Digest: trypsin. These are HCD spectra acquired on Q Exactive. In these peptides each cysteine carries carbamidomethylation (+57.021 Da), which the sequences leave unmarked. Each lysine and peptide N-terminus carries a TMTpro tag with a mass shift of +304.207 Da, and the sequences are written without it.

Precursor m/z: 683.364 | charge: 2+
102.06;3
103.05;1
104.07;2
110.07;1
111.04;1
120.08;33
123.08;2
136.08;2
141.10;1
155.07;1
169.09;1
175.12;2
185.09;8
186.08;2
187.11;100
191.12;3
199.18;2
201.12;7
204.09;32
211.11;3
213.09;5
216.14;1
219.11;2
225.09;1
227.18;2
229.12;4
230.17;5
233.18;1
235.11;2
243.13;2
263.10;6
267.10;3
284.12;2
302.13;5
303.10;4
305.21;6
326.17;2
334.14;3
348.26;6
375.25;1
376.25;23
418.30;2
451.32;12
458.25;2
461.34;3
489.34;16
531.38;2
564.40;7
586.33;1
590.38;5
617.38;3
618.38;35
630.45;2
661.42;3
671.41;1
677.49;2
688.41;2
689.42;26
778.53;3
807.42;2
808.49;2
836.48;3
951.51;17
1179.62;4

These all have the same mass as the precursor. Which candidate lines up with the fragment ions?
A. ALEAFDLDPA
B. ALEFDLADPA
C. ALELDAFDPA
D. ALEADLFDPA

Final answer: A, ALEAFDLDPA.

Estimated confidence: very strong
Labelled peaks: {"y2 +PA": 187.11, "y3 +D": 302.13, "b1 +A": 376.25, "b2 +L": 489.34, "b3 +E": 618.38, "b4 +A": 689.42, "b5 +F": 836.48, "b6 +D": 951.51, "b8 +LD": 1179.62, "y3-H2O": 284.12, "b4-H2O": 671.41, "a1": 348.26, "a2": 461.34, "a3": 590.38, "a4": 661.42, "a5": 808.49, "DP-CO internal": 185.09, "AF-CO internal": 191.12, "DL-CO internal": 201.12, "DP internal": 213.09, "AF internal": 219.11, "DL internal": 229.12, "FD-CO internal": 235.11, "LE internal": 243.13, "FD internal": 263.10, "LDP internal": 326.17, "AFD internal": 334.14, "imm. E": 102.06, "imm. F": 120.08, "cleaved tag": 305.21}